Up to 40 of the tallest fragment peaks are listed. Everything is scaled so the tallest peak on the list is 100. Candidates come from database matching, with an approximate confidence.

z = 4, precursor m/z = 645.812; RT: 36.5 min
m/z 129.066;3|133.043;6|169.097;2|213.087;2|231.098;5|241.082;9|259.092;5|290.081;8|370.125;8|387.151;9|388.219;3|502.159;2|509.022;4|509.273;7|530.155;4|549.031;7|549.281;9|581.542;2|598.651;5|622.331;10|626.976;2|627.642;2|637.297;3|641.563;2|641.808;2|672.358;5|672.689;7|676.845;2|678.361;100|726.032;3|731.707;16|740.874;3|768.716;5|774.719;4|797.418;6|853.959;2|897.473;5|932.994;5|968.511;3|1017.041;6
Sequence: EEEC(cam)PAASLLQKYTNNSEKPSGK
ID confidence: 0.99
PTMs: carbamidomethylation on C4
Monoisotopic mass: 2579.2173 Da
Intensity explained: 79%
Backbone bonds with an ion: 11 of 22
Measured neutral mass: 2579.219 Da
Residues the ladder does not order: K12-K19, P20-K23
Fragment assignments: 678.36 y19³⁺; 731.71 y20³⁺; 622.33 y17³⁺; 241.08 b2-H2O; 549.28 y20⁴⁺ isotope; 290.08 int EC(cam); 370.13 b3-H2O; 549.03 y20⁴⁺; 133.04 Imm-C(cam); 1017.04 y19²⁺; 797.42 y14²⁺; 897.47 y16²⁺; 598.65 y16³⁺; 932.99 y17²⁺; 231.10 a2; 259.09 b2; 530.16 b4-H2O; 774.72 y21³⁺; 968.51 y18²⁺; 740.87 y13²⁺; 388.22 y4; 169.10 int PA; 853.96 y15²⁺; 676.85 y12²⁺

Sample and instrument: Acquired with HCD fragmentation. No biological sample was used; the peptides were synthesised.